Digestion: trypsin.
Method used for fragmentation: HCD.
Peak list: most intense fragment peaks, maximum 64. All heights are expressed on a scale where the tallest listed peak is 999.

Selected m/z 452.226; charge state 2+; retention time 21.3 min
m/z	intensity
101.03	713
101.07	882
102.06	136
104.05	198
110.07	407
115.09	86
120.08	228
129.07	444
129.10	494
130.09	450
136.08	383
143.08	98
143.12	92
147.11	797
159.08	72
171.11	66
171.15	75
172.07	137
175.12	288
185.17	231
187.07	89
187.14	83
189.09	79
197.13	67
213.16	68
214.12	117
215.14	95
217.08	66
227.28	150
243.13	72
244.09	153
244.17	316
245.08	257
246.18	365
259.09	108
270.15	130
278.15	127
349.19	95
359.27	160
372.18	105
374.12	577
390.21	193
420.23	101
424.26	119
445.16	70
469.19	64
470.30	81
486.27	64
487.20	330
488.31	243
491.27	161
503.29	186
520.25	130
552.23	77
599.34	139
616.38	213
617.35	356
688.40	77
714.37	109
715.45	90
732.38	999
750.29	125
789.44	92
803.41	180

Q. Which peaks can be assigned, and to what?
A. 147.11 is y1 +K; 246.18 is y2 +V; 359.27 is y3 +L; 488.31 is y4 +E; 617.35 is y5 +E; 732.38 is y6 +D; 803.41 is y7 +A; 101.03 is b1 +[Carbamyl]-G; 172.07 is b2 +A; 129.10 is y1-H2O; 130.09 is y1-NH3; 470.30 is y4-H2O; 599.34 is y5-H2O; 714.37 is y6-H2O; 372.18 is internal-EEL; 374.12 is internal-DEE; 445.16 is internal-ADEE; 487.20 is internal-DEEL; 102.06 is immonium E

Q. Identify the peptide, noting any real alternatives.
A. [Carbamyl]-GADEELVK (prob. 0.85)

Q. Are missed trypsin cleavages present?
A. Missed cleavages: none.

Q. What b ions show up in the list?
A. b1 and b2.

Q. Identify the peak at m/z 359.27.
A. Peak m/z 359.27 -> y3: the last 3 residues (LVK), charge 1+.